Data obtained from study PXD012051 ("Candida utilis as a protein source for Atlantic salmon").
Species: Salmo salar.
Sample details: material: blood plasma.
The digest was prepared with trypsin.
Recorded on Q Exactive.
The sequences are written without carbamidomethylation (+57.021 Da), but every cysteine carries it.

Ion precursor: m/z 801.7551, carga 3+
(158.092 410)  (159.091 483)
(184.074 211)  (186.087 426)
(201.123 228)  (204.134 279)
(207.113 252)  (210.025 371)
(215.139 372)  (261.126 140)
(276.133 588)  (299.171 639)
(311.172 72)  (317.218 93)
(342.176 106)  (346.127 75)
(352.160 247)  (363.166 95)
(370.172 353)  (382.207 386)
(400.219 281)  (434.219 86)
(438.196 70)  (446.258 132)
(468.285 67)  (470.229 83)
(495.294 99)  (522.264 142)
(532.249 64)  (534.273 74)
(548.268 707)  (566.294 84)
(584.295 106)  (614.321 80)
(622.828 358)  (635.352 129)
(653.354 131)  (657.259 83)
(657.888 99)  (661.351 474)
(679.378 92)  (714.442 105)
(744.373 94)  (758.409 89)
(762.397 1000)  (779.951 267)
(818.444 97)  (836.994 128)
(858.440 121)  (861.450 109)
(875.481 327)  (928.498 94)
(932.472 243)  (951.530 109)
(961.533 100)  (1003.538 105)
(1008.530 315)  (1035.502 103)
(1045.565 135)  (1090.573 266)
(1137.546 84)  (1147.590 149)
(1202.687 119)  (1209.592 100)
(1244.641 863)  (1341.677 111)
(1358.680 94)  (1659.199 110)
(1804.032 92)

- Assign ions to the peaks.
  y2 +GK at 204.134 | y4 +TE at 434.219 | y5 +N at 548.268 | y6 +I at 661.351 | y7 +T at 762.397 | y8 +I at 875.481 | y9 +Q at 1003.538 | y10 +S at 1090.573 | y11 +G at 1147.590 | y12 +P at 1244.641 | y12++ at 622.828 | y13 +N at 1358.680 | b2 +NA at 186.087 | b3 +L at 299.171 | b4 +T at 400.219 | b8 at 818.444 | b10 +QV at 1045.565 | y12-NH3++ at 614.321 | y13-NH3 at 1341.677 | b4-H2O at 382.207 | b5-H2O at 495.294 | b7-H2O at 653.354 | b9-H2O at 928.498 | a2 at 158.092 | internal-LS at 201.123 | internal-LT at 215.139 | internal-FQ at 276.133 | internal-VNP at 311.172 | internal-QVN at 342.176 | internal-PGSQ at 370.172

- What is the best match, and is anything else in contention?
  NALTLSAFQVNPGSQITINTEGK
How sure: 0.99

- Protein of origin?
  Complement C4 (LOC106612870, A0A1S3T028), residues 1328 to 1350.

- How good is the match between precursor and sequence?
  Taking 801.7553 as the calculated m/z, the error equals -0.3 ppm.